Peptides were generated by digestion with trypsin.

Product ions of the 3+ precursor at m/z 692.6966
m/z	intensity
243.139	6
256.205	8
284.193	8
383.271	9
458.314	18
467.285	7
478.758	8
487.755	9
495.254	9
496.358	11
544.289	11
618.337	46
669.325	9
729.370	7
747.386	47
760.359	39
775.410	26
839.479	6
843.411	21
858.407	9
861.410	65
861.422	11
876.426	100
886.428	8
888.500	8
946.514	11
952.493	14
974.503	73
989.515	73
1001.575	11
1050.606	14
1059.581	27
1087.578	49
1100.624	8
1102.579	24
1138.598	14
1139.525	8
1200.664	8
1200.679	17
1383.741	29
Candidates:
1. DRYLPDTLLLEEC[+57.0215]GLLR (0.99)
Mods: carbamidomethylation on C13 | Elemental formula: C91H150N24O29S | Precursor mass error: -2.0 ppm | Intensity explained: 73% | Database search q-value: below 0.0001 | Neutral mass: 2075.068 Da | Residues whose order the peaks leave open: D1-D6, G14-R17
Explained peaks: 458.314 [y4] | 618.337 [y5 +C[+57.0215]] | 747.386 [y6 +E] | 876.426 [y7 +E] | 989.515 [y8 +L] | 495.254 [y8++] | 1102.579 [y9 +L] | 760.359 [b6] | 861.410 [b7 +T] | 974.503 [b8 +L] | 487.755 [b8++] | 1087.578 [b9 +L] | 544.289 [b9++] | 1200.664 [b10 +L] | 729.370 [y6-H2O] | 858.407 [y7-H2O] | 843.411 [b7-H2O] | 886.428 [b15-NH3++] | 1059.581 [a9]